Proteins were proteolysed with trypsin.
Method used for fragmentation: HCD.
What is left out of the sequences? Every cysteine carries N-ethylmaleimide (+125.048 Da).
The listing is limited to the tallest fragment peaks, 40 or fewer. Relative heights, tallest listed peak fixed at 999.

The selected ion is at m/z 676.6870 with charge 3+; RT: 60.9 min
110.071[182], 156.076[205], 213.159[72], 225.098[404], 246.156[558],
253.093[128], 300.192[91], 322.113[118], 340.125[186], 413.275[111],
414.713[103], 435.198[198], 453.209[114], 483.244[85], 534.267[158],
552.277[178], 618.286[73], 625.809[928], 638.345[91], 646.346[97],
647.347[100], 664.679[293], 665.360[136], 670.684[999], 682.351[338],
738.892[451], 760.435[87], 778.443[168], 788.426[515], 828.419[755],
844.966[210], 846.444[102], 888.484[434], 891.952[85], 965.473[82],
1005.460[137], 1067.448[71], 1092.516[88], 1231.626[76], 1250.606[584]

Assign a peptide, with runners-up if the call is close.
N(+0.98)HSLVLLPSTHPLQEDAR
Confidence in the match: almost certain

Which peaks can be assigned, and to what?
670.684 -> parent-H2O+++ | 625.809 -> y11++ | 828.419 -> y7 | 1250.606 -> y11 | 246.156 -> y2 | 788.426 -> y14++ | 738.892 -> y13++ | 888.484 -> y16++ | 225.098 -> a2 | 682.351 -> y12++ | 844.966 -> y15++ | 435.198 -> b4-H2O | 340.125 -> b3 | 110.071 -> immonium H | 552.277 -> b5 | 778.443 -> b7 | 534.267 -> b5-H2O | 665.360 -> b6 | 253.093 -> b2 | 322.113 -> b3-H2O | 453.209 -> b4 | 413.275 -> SLVL internal | 414.713 -> y7++ | 647.347 -> b6-H2O | 300.192 -> SLV internal | 638.345 -> y17+++ | 760.435 -> b7-H2O | 891.952 -> b16++ | 483.244 -> y8++ | 965.473 -> y8 | 618.286 -> y5 | 213.159 -> LV internal